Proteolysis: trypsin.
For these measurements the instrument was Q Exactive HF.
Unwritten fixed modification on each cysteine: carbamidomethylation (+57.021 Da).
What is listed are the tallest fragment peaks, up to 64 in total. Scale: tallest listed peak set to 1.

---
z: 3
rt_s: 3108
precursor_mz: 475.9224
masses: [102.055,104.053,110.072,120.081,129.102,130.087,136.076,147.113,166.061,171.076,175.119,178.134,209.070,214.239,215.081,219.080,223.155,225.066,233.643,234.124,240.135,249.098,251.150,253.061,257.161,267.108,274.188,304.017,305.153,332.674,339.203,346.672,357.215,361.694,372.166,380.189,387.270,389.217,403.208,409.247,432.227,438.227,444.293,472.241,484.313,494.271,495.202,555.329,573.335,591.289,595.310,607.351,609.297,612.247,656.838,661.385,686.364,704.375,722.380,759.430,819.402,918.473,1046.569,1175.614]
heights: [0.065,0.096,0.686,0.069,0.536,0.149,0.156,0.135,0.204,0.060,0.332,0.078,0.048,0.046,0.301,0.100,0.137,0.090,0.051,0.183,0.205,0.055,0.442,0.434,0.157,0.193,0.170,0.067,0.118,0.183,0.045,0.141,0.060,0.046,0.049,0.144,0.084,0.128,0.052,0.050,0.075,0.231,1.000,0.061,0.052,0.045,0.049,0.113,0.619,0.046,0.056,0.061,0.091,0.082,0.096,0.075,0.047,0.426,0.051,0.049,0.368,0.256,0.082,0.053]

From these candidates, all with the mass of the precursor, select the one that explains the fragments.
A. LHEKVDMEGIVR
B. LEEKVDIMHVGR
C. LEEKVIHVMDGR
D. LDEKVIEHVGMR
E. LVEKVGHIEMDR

A = LHEKVDMEGIVR.

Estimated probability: 0.99
Ions assigned: 175.12 is y1, 274.19 is y2, 387.27 is y3, 444.29 is y4, 573.34 is y5, 704.38 is y6, 819.40 is y7, 918.47 is y8, 1046.57 is y9, 1175.61 is y10, 656.84 is y11++, 438.23 is y11+++, 251.15 is b2, 380.19 is b3, 607.35 is b5, 722.38 is b6, 361.69 is b6++, 257.16 is y2-NH3, 555.33 is y5-H2O, 686.36 is y6-H2O, 223.16 is a2, 249.10 is internal-HE-H2O, 267.11 is internal-HE, 339.20 is internal-EKV-H2O, 357.22 is internal-EKV, 472.24 is internal-EKVD, 494.27 is internal-HEKV, 102.06 is imm. E, 104.05 is imm. M, 110.07 is imm. H